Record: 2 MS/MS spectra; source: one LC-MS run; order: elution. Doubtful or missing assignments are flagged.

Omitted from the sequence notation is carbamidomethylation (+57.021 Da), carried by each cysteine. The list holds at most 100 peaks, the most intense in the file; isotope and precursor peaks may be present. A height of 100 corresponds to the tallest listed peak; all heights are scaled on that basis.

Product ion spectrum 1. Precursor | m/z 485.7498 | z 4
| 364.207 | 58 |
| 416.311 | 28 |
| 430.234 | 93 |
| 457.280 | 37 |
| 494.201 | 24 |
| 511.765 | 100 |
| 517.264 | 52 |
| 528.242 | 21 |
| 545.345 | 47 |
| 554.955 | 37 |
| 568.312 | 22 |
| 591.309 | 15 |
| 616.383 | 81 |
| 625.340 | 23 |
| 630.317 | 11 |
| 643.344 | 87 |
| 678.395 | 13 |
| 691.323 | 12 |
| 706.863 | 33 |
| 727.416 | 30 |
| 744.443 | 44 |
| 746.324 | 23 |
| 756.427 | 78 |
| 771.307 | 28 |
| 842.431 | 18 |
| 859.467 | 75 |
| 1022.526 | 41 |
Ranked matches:
  NYLHYNLYDQAEKLR (confidence 0.99)
PTMs: none
Chemical formula: C88H130N24O26
Theoretical neutral mass: 1938.9588 Da
Intensity explained: 68%
Peak labels:
545.345: y(4)
616.383: y(5) +A
744.443: y(6) +Q
859.467: y(7) +D
430.234: y(7)++
1022.526: y(8) +Y
511.765: y(8)++
568.312: y(9)++ +L
625.340: y(10)++ +N
706.863: y(11)++ +Y
517.264: y(12)+++ +H
554.955: y(13)+++ +L
691.323: b(5)
727.416: y(6)-NH3
364.207: y(6)-NH3++
842.431: y(7)-NH3

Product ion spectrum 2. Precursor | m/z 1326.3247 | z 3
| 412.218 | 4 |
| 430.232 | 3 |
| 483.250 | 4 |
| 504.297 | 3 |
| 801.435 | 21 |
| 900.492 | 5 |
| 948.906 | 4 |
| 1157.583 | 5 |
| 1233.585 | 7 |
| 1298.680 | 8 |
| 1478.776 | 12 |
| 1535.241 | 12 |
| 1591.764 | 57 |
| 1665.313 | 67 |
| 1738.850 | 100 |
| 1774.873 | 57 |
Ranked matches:
  SGLATAFFNDGNTSLARPLAELMQEANQEVPEWLTR (confidence 0.60)
  anything else (confidence 0.40)
Peak labels:
801.435: y(6)
900.492: y(7) +V
1157.583: y(9) +QE
1591.764: y(28)++
1665.313: y(29)++ +F
1738.850: y(30)++ +F
430.232: b(5)
412.218: b(5)-H2O
483.250: b(6)-H2O

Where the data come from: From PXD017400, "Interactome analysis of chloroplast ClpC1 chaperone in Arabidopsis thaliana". Taxonomy: Arabidopsis thaliana. In vivo substrate trapping of the chloroplast chaperone CLPC1 in Arabidopsis thaliana. Rosette leaf extracts from plants expressing STREPII-tagged CLPC1 wild type or a Walker B trap mutant were affinity purified and analysed by gel-slice LC-MS/MS to find enriched interactors. Recorded for this sample: material: rosette leaf, StrepTactin affinity eluate. Digestion: trypsin. Data acquired on Q Exactive.